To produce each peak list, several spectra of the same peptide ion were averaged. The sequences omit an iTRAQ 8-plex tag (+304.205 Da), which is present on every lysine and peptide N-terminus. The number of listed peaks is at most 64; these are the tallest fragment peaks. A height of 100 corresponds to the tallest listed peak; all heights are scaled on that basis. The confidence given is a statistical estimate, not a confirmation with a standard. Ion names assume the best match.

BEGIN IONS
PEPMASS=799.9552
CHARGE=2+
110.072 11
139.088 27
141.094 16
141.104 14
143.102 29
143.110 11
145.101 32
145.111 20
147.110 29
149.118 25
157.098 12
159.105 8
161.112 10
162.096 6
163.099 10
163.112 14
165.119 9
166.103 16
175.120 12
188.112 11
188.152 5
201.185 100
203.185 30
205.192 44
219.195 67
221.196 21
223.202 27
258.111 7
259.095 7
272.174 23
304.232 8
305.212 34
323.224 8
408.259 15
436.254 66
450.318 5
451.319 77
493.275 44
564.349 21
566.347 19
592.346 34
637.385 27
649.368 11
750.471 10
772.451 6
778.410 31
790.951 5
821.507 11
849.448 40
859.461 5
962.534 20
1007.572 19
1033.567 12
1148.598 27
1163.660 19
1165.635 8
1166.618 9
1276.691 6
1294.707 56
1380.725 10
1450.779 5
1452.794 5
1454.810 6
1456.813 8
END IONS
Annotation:
451.319,y1+
566.347,y2+
637.385,y3+
750.471,y4+
821.507,y5+
1007.572,y7+
1163.660,y9+
436.254,b1+
493.275,b2+
592.346,b3+
649.368,b4+
778.410,b5+
849.448,b6+
962.534,b7+
1033.567,b8+
1148.598,b9+
408.259,a1+
564.349,a3+
790.951,precursor-H2O++
258.111,int(GEA)
305.212,tag ion
Candidate: MGVGEAIADK
ID confidence: 0.99
Next best: none in contention
Modifications: only the fixed ones | Elemental formula: C55[13C]14H119N17[15N]2O21S | Calculated monoisotopic mass: 1597.8959 Da | Organism: Escherichia coli | Stretches of unproven order: none

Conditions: Sample origin: Escherichia coli. The fragmentation method was HCD.